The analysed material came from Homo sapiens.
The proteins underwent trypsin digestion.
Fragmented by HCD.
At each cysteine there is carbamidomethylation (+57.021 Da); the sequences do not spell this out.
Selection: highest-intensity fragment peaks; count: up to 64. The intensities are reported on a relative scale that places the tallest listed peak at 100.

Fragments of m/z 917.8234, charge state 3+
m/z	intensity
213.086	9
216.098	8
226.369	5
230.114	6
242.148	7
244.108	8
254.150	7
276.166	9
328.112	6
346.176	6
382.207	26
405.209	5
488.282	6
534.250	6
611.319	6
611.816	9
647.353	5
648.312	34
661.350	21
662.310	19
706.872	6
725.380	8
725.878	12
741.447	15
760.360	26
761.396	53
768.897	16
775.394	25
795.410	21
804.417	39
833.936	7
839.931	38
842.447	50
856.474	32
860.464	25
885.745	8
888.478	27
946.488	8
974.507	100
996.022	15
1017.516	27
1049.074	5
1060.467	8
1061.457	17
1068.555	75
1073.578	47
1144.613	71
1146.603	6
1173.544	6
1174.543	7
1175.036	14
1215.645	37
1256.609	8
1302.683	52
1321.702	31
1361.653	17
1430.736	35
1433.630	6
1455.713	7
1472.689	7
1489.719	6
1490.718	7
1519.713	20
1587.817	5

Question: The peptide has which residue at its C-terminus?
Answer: R (arginine).

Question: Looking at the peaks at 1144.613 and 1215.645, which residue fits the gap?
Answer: The step is 71.032; alanine (A) has residue mass 71.037 and matches it.

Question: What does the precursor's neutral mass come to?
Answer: 2750.448 Da, where the mass equals 3 times (m/z − 1.00728).

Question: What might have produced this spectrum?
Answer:
  LKEKLEDPDPGVQSAAVNVICELAR, probability 90%

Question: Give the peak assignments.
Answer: 488.282 [y4]; 648.312 [y5]; 761.396 [y6]; 860.464 [y7]; 974.507 [y8]; 1073.578 [y9]; 1144.613 [y10]; 1215.645 [y11]; 1302.683 [y12]; 1430.736 [y13]; 842.447 [y16(2+)]; 741.447 [b6]; 856.474 [b7]; 1068.555 [b9]; 611.816 [b11(2+)]; 1321.702 [b12]; 661.350 [b12(2+)]; 725.380 [b13(2+)]; 768.897 [b14(2+)]; 804.417 [b15(2+)]; 839.931 [b16(2+)]; 946.488 [b18(2+)]; 996.022 [b19(2+)]; 706.872 [y13-H2O(2+)]; 833.936 [y16-NH3(2+)]; 795.410 [b15-H2O(2+)]; 213.086 [int DP]; 216.098 [int QS]; 230.114 [int SAA]; 242.148 [int AAV]; 254.150 [int PGV]; 328.112 [int DPD]; 382.207 [int PGVQ]; 725.878 [b13(2+) iso1]

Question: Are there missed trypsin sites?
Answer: Missed sites: 2, after K2 and K4.

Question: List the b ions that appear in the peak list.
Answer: b6, b7, b9, b11, b12, b13, b14, b15, b16, b18 and b19.